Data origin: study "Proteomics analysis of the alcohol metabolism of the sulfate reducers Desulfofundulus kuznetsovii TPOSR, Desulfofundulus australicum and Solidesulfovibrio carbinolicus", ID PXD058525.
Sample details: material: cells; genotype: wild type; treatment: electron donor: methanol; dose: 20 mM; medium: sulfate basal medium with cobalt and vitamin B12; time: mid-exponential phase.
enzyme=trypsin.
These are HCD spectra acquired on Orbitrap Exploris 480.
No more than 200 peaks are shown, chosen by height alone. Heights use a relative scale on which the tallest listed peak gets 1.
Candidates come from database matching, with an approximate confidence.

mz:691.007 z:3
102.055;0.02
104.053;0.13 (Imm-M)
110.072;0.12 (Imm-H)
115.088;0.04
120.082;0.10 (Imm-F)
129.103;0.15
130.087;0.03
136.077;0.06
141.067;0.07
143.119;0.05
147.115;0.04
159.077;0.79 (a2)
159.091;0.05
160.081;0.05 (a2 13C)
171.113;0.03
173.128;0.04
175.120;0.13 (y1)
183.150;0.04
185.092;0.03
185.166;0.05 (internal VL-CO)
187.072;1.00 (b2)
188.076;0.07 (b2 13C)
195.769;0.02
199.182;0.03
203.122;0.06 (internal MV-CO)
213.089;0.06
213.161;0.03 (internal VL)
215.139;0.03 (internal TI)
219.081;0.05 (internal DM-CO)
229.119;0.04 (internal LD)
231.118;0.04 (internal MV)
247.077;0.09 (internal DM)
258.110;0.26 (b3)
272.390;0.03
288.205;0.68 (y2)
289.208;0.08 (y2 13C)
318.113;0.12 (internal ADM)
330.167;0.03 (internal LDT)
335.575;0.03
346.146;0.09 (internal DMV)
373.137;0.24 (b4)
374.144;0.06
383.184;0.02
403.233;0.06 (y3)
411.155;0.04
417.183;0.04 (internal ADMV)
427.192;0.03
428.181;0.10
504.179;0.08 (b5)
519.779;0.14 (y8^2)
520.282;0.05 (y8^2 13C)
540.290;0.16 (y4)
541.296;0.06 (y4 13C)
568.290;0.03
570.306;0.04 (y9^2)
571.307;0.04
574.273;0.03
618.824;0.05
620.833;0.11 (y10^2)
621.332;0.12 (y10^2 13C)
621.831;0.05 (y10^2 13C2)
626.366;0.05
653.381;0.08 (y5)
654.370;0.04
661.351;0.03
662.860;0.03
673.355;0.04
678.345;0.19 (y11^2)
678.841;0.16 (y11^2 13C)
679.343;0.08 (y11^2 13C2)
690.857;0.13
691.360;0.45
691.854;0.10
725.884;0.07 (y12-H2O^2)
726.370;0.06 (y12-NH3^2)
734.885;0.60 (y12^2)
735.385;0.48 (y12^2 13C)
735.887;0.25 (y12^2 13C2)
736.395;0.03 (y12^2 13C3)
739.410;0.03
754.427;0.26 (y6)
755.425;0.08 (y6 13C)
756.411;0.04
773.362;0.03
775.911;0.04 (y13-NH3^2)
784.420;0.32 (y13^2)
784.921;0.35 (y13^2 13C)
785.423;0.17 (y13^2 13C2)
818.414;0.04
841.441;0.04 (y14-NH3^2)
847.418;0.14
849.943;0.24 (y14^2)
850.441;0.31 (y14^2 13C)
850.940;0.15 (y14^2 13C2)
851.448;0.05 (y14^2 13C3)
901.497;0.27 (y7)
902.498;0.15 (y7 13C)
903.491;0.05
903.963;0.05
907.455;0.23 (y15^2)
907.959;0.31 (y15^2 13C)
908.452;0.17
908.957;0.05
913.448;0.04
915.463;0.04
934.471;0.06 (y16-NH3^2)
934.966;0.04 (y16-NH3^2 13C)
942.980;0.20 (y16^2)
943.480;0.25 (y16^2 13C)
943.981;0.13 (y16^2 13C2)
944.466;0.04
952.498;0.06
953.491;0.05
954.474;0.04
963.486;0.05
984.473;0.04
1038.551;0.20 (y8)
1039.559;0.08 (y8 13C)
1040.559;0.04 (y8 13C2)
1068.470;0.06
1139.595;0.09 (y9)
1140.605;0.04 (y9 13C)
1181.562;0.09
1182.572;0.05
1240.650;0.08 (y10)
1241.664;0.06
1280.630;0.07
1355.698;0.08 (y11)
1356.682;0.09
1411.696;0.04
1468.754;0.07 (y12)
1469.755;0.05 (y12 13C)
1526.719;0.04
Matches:
  DAADMVLDTTHFTIHDLR [0.99]
Modified residues: none
Elemental formula: C89H139N25O30S
Theoretical neutral mass: 2069.9840 Da
Intensity explained: 77%
Backbone bonds with an ion: 16 of 17
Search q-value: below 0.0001
Protein: RNase adapter RapZ (C3Y92_11935, A0A4V0YQY2)
Protein positions: 139-156
Residues whose order the peaks leave open: D1-A2